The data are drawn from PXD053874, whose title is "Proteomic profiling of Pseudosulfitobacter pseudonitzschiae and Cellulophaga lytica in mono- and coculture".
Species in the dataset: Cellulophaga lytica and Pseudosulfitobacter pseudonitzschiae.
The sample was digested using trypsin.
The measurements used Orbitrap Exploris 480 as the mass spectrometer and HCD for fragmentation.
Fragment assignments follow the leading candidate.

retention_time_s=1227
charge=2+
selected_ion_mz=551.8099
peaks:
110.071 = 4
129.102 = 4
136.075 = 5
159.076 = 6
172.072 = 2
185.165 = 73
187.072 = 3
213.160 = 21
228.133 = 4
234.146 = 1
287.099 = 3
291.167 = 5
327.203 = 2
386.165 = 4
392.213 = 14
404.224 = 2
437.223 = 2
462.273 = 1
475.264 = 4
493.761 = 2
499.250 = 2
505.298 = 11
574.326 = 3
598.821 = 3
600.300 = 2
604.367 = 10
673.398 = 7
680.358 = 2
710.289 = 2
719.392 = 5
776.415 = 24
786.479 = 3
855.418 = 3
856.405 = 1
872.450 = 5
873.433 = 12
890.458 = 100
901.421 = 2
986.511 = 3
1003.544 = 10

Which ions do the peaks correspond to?
890.458 → y9
185.165 → a2
776.415 → y8
213.160 → b2
392.213 → y4
873.433 → y9-NH3
505.298 → y5
1003.544 → y10
604.367 → y6
159.076 → internal-TG
291.167 → y3
719.392 → y7
872.450 → y9-H2O
386.165 → internal-NGDV
129.102 → y1-H2O
228.133 → internal-IN
986.511 → y10-NH3
287.099 → internal-NGD
499.250 → b5
493.761 → y10-NH3++
172.072 → internal-NG
327.203 → b3
437.223 → y9-NH3++
234.146 → y2

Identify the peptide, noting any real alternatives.
VINGDVLTGSK
Match probability: 99%
Probably mixed in: DADGKETEYSADHIVVATGAR [z=4] - b2 187.072, y4 404.224, y5 475.264, y7 673.398, y8 786.479